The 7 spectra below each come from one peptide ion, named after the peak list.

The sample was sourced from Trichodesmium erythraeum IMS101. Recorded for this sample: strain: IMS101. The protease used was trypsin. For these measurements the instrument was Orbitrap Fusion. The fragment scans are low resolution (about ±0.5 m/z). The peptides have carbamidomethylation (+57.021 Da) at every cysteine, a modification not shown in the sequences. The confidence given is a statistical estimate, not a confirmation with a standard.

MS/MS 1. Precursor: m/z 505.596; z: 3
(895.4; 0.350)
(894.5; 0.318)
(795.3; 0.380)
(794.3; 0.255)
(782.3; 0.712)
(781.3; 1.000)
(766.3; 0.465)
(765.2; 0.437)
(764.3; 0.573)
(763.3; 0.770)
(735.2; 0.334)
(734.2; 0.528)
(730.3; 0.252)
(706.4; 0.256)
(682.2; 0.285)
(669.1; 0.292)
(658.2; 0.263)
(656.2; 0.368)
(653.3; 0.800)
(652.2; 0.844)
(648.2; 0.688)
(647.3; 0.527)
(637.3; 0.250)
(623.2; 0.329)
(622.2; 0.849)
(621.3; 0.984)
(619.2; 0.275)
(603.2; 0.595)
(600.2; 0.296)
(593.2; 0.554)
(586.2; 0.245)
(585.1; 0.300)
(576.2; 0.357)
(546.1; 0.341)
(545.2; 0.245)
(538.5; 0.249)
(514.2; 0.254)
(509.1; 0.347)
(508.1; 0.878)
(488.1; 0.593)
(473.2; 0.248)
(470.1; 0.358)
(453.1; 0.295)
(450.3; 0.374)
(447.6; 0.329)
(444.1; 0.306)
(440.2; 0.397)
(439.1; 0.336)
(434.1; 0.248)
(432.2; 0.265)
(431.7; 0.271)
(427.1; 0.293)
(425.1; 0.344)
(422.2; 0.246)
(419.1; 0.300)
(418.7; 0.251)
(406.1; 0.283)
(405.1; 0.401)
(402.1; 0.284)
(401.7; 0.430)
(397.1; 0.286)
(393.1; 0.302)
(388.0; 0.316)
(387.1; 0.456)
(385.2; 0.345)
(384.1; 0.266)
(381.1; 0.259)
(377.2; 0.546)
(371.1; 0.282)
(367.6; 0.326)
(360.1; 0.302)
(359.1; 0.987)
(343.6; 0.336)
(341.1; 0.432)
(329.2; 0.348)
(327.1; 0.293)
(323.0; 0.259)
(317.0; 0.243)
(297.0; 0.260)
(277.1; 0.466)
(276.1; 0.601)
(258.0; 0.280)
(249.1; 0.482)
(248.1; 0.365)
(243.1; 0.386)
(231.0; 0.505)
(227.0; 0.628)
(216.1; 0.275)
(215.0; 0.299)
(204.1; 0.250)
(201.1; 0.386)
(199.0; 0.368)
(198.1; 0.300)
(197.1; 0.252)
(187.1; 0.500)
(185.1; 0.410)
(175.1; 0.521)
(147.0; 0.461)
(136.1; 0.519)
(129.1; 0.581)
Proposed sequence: KSEYLLEFQETK
Reliability: confident
Elemental formula: C69H107N15O23
Matched intensity: 20%
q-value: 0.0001
Residues whose order the peaks leave open: K1-Y4, F8-Q9
Identified fragments:
147.0,y1
248.1,y2
377.2,y3
652.2,y5
781.3,y6
894.5,y7
508.1,b4
621.3,b5
734.2,b6
367.6,b6^2+
432.2,b7^2+
198.1,b2-H2O
327.1,b3-H2O
317.0,a3
136.1,imm(Y)
509.1,b4 M+1

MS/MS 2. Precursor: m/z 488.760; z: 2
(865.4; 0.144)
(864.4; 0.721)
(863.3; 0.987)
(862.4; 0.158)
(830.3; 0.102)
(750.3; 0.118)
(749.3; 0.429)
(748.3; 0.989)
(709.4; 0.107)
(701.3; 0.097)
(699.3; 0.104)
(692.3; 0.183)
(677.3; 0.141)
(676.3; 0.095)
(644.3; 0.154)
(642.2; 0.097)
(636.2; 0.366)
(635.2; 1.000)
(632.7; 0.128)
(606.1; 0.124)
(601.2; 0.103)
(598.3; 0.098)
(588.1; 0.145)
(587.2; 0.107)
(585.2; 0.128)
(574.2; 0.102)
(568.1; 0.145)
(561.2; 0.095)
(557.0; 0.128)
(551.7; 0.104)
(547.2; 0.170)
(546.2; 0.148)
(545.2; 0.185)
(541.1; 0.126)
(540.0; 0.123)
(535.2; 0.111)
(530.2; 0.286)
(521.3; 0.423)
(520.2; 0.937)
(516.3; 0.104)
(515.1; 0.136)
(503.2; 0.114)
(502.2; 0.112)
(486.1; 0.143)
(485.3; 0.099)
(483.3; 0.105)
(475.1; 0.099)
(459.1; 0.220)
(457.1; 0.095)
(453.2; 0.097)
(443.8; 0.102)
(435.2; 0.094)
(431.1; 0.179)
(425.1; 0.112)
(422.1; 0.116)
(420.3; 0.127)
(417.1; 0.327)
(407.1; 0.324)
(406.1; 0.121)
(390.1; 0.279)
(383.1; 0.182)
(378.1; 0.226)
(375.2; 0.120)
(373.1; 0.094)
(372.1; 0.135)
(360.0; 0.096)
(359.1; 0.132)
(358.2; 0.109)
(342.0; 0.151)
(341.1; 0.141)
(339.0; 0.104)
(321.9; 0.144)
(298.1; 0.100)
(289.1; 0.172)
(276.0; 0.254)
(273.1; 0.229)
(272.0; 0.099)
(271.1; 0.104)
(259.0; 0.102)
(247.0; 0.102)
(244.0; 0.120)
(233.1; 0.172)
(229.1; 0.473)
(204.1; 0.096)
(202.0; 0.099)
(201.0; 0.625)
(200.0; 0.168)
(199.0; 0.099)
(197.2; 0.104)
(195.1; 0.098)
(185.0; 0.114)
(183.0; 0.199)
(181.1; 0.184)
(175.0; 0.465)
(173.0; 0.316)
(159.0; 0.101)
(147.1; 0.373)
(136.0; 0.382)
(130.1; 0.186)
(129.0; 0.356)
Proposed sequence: IDIDIMTR
Reliability: confident
Elemental formula: C41H73N11O14S
Matched intensity: 39%
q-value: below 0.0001
Residues whose order the peaks leave open: none
Identified fragments:
175.0,y1
276.0,y2
407.1,y3
520.2,y4
635.2,y5
748.3,y6
863.3,y7
229.1,b2
342.0,b3
457.1,b4
701.3,b6
259.0,y2-NH3
390.1,y3-NH3
502.2,y4-H2O
201.0,a2
521.3,y4 M+1
636.2,y5 M+1
749.3,y6 M+1

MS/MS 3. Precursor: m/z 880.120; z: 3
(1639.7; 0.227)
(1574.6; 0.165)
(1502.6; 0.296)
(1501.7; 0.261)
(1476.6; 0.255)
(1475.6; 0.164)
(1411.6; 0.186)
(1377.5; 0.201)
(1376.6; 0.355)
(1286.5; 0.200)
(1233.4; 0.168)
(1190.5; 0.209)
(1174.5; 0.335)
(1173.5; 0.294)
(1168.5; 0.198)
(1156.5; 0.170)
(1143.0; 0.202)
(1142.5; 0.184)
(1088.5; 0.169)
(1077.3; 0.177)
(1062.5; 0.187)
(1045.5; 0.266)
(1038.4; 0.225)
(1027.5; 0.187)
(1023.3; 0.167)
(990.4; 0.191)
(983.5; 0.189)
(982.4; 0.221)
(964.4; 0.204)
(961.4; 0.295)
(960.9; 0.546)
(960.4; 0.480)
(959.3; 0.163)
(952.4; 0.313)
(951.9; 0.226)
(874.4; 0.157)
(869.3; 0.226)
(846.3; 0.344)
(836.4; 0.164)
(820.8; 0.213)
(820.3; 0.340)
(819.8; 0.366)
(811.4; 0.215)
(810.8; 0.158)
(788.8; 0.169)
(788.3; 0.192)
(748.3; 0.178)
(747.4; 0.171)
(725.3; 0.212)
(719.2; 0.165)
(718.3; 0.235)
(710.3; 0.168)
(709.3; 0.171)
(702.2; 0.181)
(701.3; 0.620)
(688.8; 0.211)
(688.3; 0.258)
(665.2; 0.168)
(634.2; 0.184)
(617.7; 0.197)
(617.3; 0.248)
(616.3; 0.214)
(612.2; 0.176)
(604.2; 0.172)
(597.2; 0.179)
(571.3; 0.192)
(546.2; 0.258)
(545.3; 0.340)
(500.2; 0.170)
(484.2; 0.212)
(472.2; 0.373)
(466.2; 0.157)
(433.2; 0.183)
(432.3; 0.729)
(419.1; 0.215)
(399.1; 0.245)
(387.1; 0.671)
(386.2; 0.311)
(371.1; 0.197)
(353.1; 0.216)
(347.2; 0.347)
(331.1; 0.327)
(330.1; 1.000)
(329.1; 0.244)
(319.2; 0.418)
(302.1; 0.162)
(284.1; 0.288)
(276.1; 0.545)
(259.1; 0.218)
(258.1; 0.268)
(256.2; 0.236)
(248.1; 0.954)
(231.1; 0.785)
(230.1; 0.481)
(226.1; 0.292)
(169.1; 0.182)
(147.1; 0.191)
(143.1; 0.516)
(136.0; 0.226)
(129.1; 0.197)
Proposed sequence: QFAGISDPAIHSQIQDNEAALLATK
Reliability: confident
Elemental formula: C115H184N32O39
Matched intensity: 43%
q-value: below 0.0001
Residues whose order the peaks leave open: Q1-F2, G4-S6, P8-I10, S12-Q13, D16-A19
Identified fragments:
147.1,y1
248.1,y2
319.2,y3
432.3,y4
545.3,y5
616.3,y6
1045.5,y10
1173.5,y11
1286.5,y12
1501.7,y14
819.8,y15^2+
960.9,y18^2+
276.1,b2
347.2,b3
604.2,b6
129.1,y1-H2O
230.1,y2-H2O
231.1,y2-NH3
302.1,y3-NH3
1027.5,y10-H2O
258.1,b2-H2O
329.1,b3-H2O
330.1,b3-NH3
386.2,b4-H2O
387.1,b4-NH3
500.2,b5-NH3
701.3,b7-H2O
1038.4,b20-H2O^2+
874.4,parent-H2O^3+
433.2,y4 M+1
1502.6,y14 M+1

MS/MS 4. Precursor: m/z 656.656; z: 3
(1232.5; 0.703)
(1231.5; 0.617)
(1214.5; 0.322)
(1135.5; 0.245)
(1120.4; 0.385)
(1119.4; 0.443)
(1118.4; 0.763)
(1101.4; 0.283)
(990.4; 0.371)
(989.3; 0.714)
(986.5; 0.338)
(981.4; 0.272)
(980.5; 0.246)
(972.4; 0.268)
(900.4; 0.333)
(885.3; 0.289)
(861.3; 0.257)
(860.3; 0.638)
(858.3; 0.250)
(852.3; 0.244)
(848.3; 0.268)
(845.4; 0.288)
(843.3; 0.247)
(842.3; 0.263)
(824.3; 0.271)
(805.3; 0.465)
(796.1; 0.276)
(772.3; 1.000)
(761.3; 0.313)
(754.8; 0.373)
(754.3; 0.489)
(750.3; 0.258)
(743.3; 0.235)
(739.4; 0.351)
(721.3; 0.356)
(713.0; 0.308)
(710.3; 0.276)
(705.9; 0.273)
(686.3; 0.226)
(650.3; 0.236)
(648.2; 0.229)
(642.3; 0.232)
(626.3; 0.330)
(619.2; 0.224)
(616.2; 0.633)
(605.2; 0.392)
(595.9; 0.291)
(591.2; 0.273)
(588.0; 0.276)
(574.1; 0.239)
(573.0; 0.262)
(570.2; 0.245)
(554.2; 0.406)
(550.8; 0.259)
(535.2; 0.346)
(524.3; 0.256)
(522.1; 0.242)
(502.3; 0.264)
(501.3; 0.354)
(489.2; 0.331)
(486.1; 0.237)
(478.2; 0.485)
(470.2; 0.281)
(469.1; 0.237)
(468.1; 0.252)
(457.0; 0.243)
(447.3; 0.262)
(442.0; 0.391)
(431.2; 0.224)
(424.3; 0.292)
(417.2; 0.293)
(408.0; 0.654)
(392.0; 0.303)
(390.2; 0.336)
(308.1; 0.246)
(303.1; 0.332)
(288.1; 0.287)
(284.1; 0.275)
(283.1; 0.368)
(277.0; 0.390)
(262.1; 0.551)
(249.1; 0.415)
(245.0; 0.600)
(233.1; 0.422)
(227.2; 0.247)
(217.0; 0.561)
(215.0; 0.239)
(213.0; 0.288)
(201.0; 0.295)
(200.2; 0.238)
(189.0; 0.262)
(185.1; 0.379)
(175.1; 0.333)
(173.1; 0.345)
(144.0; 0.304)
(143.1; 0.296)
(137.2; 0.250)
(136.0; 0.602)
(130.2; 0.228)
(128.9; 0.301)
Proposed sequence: DTPFYIIEENQEWKR
Reliability: confident
Elemental formula: C90H130N22O28
Matched intensity: 24%
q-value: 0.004
Residues whose order the peaks leave open: D1-T2, P3-F4, Y5-I6, N10-E12
Identified fragments:
175.1,y1
303.1,y2
489.2,y3
860.3,y6
989.3,y7
1118.4,y8
1231.5,y9
616.2,y9^2+
754.3,y11^2+
217.0,b2
842.3,y6-H2O
550.8,y8-H2O^2+
824.3,b13-H2O^2+
189.0,a2
136.0,imm(Y)
861.3,y6 M+1
990.4,y7 M+1
1119.4,y8 M+1

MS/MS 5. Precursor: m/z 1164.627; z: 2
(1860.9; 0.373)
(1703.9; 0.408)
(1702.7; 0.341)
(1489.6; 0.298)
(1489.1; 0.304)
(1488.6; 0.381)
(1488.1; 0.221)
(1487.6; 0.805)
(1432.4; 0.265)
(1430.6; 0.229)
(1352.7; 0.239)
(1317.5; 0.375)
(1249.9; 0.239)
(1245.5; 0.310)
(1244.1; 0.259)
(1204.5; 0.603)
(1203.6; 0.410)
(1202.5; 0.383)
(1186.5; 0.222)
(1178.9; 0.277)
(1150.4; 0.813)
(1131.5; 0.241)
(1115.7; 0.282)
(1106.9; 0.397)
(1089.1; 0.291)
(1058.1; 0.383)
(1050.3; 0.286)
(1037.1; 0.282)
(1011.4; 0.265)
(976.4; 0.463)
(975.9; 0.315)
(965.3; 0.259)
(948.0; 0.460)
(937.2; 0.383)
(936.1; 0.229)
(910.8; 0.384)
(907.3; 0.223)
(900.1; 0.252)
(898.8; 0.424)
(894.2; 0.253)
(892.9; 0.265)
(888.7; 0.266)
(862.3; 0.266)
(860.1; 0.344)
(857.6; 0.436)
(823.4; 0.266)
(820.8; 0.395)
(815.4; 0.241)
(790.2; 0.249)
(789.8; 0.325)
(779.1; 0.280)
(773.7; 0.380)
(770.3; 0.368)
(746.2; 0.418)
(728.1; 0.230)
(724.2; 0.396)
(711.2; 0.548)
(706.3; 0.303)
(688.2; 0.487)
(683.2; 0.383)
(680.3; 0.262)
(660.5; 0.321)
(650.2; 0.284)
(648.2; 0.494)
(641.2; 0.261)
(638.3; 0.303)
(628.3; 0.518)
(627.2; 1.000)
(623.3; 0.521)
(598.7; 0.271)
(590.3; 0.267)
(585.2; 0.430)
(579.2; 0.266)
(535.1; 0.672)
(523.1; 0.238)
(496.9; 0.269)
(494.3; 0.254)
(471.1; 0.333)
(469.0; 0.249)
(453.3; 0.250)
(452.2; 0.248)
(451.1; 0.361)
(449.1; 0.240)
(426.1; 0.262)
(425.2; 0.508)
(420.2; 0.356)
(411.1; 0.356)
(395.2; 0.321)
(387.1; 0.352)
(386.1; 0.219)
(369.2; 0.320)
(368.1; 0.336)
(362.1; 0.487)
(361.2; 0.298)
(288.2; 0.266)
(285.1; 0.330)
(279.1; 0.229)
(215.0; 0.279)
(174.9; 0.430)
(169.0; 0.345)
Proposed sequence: GNLALSATLGLDAFEVEPLELR
Reliability: probable
Elemental formula: C104H170N26O34
Matched intensity: 17%
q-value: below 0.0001
Residues whose order the peaks leave open: G1-L3, A4-L5, S6-T8, F14-E20
Identified fragments:
174.9,y1
288.2,y2
1131.5,y9
1202.5,y10
1317.5,y11
1430.6,y12
1487.6,y13
285.1,b3
469.0,b5
728.1,b8
1011.4,b11
451.1,b5-H2O
711.2,b8-NH3
823.4,b9-H2O
627.2,y5 or b7

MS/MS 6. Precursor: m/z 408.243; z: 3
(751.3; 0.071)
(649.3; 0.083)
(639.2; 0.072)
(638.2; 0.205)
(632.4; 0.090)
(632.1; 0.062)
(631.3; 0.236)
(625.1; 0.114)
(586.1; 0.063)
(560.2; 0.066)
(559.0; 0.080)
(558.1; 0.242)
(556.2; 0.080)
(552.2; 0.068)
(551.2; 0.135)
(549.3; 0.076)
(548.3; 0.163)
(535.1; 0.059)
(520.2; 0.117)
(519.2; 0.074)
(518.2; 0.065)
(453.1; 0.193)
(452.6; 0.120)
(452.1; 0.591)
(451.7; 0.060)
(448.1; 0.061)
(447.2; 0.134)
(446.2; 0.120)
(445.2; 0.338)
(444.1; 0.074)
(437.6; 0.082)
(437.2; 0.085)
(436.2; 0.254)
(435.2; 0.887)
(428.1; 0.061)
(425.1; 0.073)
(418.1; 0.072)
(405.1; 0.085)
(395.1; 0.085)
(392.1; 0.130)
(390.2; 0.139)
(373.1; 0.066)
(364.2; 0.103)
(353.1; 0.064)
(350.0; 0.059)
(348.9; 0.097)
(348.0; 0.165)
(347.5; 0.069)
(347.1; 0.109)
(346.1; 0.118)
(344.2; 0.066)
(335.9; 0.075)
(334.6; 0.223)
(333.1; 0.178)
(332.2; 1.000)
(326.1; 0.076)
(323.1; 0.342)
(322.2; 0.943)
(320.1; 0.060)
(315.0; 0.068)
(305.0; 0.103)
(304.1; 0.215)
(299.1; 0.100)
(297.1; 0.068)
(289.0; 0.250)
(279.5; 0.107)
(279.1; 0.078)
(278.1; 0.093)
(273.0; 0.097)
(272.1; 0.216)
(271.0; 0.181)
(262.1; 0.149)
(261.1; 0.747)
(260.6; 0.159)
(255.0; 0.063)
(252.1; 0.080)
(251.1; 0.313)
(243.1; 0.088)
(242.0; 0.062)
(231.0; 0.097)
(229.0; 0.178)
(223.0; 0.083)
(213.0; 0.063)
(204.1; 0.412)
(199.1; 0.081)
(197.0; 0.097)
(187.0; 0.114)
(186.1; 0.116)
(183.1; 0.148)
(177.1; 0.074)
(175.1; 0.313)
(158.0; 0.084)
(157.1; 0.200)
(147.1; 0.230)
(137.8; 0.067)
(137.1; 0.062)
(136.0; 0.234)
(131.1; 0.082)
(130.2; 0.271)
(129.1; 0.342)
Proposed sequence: AIHLITELAGGK
Reliability: confident
Elemental formula: C55H95N15O16
Matched intensity: 38%
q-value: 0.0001
Residues whose order the peaks leave open: A1-H3
Identified fragments:
147.1,y1
204.1,y2
261.1,y3
332.2,y4
445.2,y5
322.2,b3
435.2,b4
548.3,b5
649.3,b6
129.1,y1-H2O
186.1,y2-H2O
243.1,y3-H2O
631.3,b6-H2O
157.1,a2
436.2,b4 M+1
549.3,b5 M+1
632.1,b6-H2O M+1

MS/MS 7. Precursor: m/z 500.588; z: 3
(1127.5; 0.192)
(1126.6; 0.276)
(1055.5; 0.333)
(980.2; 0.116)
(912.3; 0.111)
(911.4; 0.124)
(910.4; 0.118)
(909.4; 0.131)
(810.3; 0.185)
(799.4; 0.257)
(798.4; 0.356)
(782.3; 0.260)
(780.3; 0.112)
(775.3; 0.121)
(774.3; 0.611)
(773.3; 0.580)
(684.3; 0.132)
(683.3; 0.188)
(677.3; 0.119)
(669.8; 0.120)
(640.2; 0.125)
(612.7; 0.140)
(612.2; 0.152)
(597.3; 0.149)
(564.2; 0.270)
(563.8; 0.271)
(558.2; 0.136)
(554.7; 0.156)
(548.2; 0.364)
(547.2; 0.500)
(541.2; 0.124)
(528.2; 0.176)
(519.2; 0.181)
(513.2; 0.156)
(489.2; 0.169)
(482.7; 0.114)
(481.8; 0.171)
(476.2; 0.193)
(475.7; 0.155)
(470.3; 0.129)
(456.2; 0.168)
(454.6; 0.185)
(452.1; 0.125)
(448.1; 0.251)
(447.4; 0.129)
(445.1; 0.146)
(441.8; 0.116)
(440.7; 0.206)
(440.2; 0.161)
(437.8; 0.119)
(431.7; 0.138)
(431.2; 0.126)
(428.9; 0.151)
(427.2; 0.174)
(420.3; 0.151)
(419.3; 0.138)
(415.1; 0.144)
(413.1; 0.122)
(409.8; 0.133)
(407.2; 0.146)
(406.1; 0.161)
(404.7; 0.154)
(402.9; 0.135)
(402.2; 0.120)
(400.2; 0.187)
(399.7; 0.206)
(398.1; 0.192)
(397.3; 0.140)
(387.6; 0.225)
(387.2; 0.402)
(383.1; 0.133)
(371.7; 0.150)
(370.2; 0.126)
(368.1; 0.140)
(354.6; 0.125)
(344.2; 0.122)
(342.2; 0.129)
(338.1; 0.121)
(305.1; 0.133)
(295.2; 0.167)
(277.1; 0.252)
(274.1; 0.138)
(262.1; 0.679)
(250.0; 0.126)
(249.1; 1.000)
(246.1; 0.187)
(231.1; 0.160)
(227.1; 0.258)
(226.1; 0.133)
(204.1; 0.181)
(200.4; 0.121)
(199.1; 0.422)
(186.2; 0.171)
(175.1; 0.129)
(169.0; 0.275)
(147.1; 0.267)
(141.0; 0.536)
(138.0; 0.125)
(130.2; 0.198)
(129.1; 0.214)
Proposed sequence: FEPAGSIDGHSGVVK
Reliability: confident
Elemental formula: C66H102N18O22
Matched intensity: 25%
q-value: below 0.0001
Residues whose order the peaks leave open: F1-E2, G5-S6, G12-V13
Identified fragments:
147.1,y1
246.1,y2
402.2,y4
489.2,y5
683.3,y7
342.2,y7^2+
798.4,y8
399.7,y8^2+
911.4,y9
456.2,y9^2+
1055.5,y11
528.2,y11^2+
1126.6,y12
563.8,y12^2+
612.2,y13^2+
277.1,b2
437.8,b9^2+
427.2,b4-H2O
249.1,a2
677.3,b14^2+ or y14^2+
1127.5,y12 M+1